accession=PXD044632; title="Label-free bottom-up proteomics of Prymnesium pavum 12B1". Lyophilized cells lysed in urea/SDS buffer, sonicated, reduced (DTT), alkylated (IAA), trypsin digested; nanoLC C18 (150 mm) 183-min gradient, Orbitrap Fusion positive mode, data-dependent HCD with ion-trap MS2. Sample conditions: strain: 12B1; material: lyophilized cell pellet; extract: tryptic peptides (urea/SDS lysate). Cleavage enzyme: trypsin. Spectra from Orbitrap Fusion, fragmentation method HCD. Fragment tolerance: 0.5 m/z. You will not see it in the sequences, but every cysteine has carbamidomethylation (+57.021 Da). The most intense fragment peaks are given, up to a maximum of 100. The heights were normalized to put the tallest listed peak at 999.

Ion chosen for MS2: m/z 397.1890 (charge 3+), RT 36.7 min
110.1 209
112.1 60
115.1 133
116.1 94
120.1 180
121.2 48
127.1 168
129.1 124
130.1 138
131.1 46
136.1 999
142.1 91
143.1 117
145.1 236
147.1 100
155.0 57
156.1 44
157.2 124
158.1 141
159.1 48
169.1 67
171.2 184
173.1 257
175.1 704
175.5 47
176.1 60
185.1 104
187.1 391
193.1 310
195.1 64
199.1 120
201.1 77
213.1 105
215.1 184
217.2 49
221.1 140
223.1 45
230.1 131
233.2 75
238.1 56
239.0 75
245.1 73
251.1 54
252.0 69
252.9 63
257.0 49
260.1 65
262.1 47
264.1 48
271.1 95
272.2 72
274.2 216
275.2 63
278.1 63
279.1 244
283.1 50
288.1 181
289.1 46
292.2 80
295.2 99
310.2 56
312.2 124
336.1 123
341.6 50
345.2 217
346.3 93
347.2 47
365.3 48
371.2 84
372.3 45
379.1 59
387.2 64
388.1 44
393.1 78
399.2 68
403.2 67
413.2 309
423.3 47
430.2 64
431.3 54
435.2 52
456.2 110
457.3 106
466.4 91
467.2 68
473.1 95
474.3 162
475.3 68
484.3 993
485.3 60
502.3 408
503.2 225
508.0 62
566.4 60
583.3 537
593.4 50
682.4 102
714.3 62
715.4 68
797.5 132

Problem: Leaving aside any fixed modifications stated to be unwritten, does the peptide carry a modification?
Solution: No modification to report.

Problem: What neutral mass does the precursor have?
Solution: Neutral mass: 1188.545 Da; formula: (m/z − 1.00728) × 3.

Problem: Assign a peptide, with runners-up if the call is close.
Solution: {"DGGYDVVATHR": 0.99}

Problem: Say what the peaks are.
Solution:
175.1	y1
312.2	y2
413.2	y3
484.3	y4
583.3	y5
292.2	y5 2+
682.4	y6
797.5	y7
399.2	y7 2+
173.1	b2
230.1	b3
393.1	b4
158.1	y1-NH3
145.1	a2
295.2	y2-NH3 or b6-H2O 2+
110.1	imm. H
136.1	imm. Y
485.3	y4 isotope

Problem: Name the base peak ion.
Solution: m/z 136.1 is assigned as imm. Y, that is, the immonium ion of tyrosine.

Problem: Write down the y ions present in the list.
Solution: y1, y2, y3, y4, y5, y6 and y7.

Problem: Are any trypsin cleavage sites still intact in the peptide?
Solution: The peptide contains none.

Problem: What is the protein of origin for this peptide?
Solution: RmlD-like substrate binding domain-containing protein (AB1Y20_014353, A0AB34IG50), residues 43 to 53.